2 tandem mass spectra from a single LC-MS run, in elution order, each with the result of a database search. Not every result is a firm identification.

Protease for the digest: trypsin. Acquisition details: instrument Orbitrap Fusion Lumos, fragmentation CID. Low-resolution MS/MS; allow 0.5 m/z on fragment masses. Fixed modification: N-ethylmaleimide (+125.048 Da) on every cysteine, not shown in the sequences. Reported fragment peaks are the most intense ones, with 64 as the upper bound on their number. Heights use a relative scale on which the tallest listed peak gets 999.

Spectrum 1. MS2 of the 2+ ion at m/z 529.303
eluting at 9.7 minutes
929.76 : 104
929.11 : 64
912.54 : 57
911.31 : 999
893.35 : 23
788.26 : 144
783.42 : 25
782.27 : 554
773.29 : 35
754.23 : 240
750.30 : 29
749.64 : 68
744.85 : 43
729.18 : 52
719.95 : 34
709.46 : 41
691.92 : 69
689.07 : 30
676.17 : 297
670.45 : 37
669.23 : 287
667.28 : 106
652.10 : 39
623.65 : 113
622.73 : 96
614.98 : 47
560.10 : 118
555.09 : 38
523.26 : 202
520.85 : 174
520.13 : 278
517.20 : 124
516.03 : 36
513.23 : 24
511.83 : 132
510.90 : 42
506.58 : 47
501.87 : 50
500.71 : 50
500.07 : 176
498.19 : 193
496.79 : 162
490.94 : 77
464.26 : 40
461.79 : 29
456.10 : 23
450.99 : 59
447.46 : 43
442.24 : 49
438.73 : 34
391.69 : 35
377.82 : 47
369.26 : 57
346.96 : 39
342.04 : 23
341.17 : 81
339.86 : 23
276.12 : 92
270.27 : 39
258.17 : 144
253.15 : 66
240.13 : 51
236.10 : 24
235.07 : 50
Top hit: LRVEGNIEK
Probability correct: 0.95
Bond coverage: 7 of 8
Peak assignments: 276.12 = y_2, 560.10 = y_5, 788.26 = y_7, 369.26 = b_3, 498.19 = b_4, 555.09 = b_5, 669.23 = b_6, 782.27 = b_7, 911.31 = b_8, 253.15 = b_2-17, 893.35 = b_8-18, 341.17 = a_3, 520.13 = precursor-18(2+), 783.42 = b_7 iso1

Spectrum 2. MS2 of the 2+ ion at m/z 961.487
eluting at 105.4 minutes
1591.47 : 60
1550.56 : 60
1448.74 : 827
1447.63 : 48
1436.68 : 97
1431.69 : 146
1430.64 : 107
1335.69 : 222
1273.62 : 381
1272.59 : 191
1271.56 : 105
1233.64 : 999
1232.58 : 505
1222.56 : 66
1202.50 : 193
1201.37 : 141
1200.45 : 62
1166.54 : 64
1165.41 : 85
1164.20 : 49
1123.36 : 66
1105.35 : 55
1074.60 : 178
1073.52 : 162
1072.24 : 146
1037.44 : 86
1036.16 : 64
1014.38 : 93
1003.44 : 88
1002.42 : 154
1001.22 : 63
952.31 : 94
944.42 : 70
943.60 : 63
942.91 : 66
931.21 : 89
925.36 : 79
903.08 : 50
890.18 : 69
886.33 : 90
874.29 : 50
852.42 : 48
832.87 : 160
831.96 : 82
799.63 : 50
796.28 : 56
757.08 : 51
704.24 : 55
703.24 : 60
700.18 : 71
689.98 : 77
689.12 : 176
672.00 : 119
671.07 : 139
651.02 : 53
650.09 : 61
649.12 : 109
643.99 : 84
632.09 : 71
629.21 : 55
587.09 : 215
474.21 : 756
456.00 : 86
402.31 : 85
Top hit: NSDLSEYVSQVLIPTEK
Probability correct: 0.70
Peak assignments: 474.21 = y_4, 587.09 = y_5, 799.63 = y_7, 1014.38 = y_9, 1123.36 = b_10, 1222.56 = b_11, 1335.69 = b_12, 1448.74 = b_13, 629.21 = b_6-17, 1105.35 = b_10-18, 1430.64 = b_13-18, 1431.69 = b_13-17, 402.31 = a_4, 952.31 = precursor-18(2+)